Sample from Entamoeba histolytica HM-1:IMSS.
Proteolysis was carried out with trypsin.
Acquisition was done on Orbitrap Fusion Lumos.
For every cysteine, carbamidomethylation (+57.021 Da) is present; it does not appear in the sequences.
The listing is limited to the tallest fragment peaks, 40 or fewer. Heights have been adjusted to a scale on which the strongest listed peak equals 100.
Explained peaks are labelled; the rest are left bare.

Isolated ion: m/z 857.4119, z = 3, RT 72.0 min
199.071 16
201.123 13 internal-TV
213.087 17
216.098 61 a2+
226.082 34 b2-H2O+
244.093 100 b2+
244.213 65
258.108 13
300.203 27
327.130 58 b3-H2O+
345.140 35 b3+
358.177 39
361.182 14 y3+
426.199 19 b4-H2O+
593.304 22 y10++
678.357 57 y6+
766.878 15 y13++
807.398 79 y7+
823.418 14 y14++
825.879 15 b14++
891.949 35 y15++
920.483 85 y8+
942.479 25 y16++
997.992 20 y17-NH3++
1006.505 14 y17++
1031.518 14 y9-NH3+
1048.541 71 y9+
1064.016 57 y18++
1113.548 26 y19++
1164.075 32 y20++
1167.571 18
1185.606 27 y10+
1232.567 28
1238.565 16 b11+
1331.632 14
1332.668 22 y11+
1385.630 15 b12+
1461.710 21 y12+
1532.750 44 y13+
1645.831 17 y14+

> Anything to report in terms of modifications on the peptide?
Nope.

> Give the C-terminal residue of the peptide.
Arginine, i.e. R.

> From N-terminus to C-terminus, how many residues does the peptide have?
22 amino acid residues.

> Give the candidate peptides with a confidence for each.
NETVDQTHLAEFHQIEGFIADR
Confidence: very high
Other candidates: none

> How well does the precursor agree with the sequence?
Theory gives m/z 857.4139; the error is then -2.3 ppm.

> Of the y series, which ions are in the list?
y3, y6, y7, y8, y9, y10, y11, y12, y13, y14, y15, y16, y17, y18, y19 and y20.

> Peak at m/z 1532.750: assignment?
m/z 1532.750 = y13+; the last 13 residues (AEFHQIEGFIADR), charge 1+.

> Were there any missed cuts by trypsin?
It has none.